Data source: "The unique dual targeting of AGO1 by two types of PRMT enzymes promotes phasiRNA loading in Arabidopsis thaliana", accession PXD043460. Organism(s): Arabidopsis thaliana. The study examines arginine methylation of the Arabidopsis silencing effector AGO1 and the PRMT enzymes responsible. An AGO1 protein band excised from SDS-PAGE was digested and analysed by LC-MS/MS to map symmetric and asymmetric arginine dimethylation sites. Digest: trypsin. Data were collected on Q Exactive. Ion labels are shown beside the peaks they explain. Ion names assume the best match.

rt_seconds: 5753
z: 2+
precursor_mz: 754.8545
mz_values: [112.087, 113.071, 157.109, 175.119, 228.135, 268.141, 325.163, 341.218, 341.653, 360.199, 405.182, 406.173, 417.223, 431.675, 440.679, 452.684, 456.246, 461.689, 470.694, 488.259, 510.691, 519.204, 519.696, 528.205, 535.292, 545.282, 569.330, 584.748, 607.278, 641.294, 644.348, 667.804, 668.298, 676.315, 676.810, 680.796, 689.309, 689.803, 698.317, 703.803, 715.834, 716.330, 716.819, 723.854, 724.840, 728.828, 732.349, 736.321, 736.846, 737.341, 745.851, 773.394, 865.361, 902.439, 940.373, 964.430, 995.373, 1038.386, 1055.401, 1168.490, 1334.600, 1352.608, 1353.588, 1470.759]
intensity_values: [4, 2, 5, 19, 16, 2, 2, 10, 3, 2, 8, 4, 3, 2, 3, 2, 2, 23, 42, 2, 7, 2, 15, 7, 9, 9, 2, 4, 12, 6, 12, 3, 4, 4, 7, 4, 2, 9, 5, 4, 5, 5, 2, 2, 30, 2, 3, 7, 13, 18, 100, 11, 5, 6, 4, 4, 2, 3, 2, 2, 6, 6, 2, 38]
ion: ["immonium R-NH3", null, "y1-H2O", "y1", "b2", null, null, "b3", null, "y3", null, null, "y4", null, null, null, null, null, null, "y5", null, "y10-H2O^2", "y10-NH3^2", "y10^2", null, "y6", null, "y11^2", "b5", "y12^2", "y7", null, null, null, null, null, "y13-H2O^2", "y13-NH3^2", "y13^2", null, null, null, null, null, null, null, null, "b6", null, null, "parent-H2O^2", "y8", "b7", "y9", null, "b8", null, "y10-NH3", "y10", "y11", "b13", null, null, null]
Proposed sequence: INLLDEEVGAGGQR, carrying a calcium ion in place of two protons (+37.947 Da) at an undetermined site 90%
Observed mass: 1507.694 Da